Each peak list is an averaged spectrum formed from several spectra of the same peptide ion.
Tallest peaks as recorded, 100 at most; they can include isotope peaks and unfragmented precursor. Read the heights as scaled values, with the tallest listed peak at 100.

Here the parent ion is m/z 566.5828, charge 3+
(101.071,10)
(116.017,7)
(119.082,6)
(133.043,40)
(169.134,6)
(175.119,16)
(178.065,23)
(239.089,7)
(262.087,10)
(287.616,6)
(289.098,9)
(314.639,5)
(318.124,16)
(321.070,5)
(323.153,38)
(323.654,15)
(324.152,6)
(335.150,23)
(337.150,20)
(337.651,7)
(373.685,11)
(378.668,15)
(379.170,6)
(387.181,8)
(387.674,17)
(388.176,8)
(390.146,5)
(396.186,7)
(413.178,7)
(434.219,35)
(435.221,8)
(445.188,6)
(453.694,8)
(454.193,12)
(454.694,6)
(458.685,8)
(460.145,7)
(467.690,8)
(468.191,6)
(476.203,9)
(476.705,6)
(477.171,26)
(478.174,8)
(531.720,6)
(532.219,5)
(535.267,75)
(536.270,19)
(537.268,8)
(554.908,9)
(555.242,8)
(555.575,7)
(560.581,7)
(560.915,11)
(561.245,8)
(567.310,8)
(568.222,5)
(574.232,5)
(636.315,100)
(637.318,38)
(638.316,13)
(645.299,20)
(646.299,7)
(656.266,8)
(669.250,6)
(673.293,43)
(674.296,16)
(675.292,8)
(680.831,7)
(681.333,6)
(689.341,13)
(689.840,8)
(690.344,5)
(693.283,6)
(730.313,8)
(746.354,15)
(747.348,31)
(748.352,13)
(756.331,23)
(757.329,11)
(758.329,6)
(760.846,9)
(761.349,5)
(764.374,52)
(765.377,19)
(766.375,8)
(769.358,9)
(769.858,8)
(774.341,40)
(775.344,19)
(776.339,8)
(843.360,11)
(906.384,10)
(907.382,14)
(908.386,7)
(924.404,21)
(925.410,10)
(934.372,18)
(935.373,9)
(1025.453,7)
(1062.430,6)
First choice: C(cam)C(cam)RPVTC(cam)QTTVC(cam)R (0.99)
Mods: carbamidomethylation on C1, carbamidomethylation on C2, carbamidomethylation on C7 and carbamidomethylation on C12
Chemical formula: C64H112N24O22S4
Monoisotopic mass: 1696.7266 Da
Share of listed intensity explained: 84%
Order not fixed by the main ion series: none
Peak identities:
y5+	636.315
y4+	535.267
y6+	764.374
b5+	673.293
b6+	774.341
a1+	133.043
y5+ isotope	637.318
y3+	434.219
y6-NH3+	747.348
b3+	477.171
b6-H2O+	756.331
y2+	335.150
y7+	924.404
b5++	337.150
a5+	645.299
b6+ isotope	775.344
y6+ isotope	765.377
y4+ isotope	536.270
b7+	934.372
b6++	387.674
y1+	175.119
b5+ isotope	674.296
y2-NH3+	318.124
a6+	746.354
b6-H2O++	378.668
y7-NH3+	907.382
y5+ 2nd isotope	638.316
y11++	689.341
y6-NH3+ isotope	748.352
y7-NH3++	454.193
b6-H2O+ isotope	757.329
y6-H2O++	373.685
prec-NH3+++	560.915
a7+	906.384
imm Q	101.071
internal TC(cam)	262.087
y7+ isotope	925.410
y12-NH3++	760.846
b7+ isotope	935.373
y12++	769.358
internal C(cam)Q	289.098
y11++ isotope	689.840
b5+ 2nd isotope	675.292
y6+ 2nd isotope	766.375
b6+ 2nd isotope	776.339
b7++	467.690
prec-NH3+++ isotope	561.245
b7-H2O++	458.685
b6++ isotope	388.176
y3+ isotope	435.221
y4+ 2nd isotope	537.268
b5-NH3+	656.266
b3+ isotope	478.174
y12++ isotope	769.858
b3-NH3+	460.145
a5+ isotope	646.299
y7-NH3+ isotope	908.386
b5++ isotope	337.651
b3++	239.089
y8+	1025.453
prec-H2O+++	560.581
y11-NH3++	680.831
b8+	1062.430
b8++	531.720
y7-NH3++ isotope	454.694
b4++	287.616
b6-H2O+ 2nd isotope	758.329
b6-H2O++ isotope	379.170
b7++ isotope	468.191
y11-NH3++ isotope	681.333
y11++ 2nd isotope	690.344
y12-NH3++ isotope	761.349
b2+	321.070
internal TC(cam)Q	390.146
b8++ isotope	532.219

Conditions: This sample is of Homo sapiens origin. Fragmentation by HCD.